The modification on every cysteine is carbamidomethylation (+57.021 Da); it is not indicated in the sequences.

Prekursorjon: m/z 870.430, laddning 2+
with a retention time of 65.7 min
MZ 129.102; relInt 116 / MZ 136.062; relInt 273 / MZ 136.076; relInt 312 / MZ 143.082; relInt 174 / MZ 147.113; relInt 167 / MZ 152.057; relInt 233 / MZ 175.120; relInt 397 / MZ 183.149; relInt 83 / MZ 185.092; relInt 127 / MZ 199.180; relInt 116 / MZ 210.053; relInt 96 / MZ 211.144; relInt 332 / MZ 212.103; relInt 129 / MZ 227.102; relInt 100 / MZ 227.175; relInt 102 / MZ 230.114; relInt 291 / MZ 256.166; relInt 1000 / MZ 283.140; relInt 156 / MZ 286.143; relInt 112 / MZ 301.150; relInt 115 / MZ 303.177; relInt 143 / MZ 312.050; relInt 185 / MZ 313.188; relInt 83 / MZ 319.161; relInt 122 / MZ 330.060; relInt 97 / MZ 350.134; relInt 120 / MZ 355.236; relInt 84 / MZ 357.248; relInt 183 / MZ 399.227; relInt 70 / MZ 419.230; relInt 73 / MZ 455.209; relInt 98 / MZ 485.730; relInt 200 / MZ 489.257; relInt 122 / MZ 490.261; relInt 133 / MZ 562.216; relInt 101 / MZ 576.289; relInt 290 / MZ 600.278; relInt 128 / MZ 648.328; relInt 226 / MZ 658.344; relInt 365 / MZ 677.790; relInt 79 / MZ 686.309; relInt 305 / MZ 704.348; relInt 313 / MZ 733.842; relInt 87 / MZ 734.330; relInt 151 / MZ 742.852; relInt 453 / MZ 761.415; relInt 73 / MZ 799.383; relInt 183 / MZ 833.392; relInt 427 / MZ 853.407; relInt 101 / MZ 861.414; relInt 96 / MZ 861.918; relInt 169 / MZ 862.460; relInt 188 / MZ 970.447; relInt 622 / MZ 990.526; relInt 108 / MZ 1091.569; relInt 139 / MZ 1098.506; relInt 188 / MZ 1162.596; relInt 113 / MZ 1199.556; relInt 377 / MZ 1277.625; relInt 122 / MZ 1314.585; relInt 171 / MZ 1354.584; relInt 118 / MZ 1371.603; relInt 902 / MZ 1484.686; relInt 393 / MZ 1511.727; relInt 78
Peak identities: {"175.120": "y1 +R", "303.177": "y2 +Q", "489.257": "y3 +W", "576.289": "y4 +S", "704.348": "y5 +Q", "833.392": "y6 +E", "970.447": "y7 +H", "485.730": "y7 2+", "1098.506": "y8 +Q", "1199.556": "y9 +T", "600.278": "y9 2+", "1314.585": "y10 +D", "1371.603": "y11 +G", "686.309": "y11 2+", "1484.686": "y12 +L", "742.852": "y12 2+", "799.383": "y13 2+ +I", "143.082": "b2 +AA", "256.166": "b3 +I", "1354.584": "y11-NH3", "677.790": "y11-NH3 2+", "733.842": "y12-H2O 2+", "734.330": "y12-NH3 2+", "861.414": "precursor-H2O 2+", "861.918": "precursor-NH3 2+", "199.180": "internal IL-CO", "212.103": "internal TQ-H2O", "227.175": "internal IL", "230.114": "internal TQ", "355.236": "internal AILG", "399.227": "internal ILGD"}
Assignment: AAILGDTQHEQSWQR 0.99
PTMs: none | Molecular formula: C74H114N24O25 | Calculated mass: 1738.8387 Da | Explained intensity: 63% | Bond coverage: 13 of 14 | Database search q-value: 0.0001 | From protein: Kettin homolog (ketn-1, V6CLP5) | Protein positions: 2618-2632 | Residues the ladder does not order: none

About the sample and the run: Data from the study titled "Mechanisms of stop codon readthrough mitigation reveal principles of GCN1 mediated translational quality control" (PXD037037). Species in the dataset: Caenorhabditis elegans and Homo sapiens. Digestion: trypsin. Acquired on Q Exactive HF with HCD.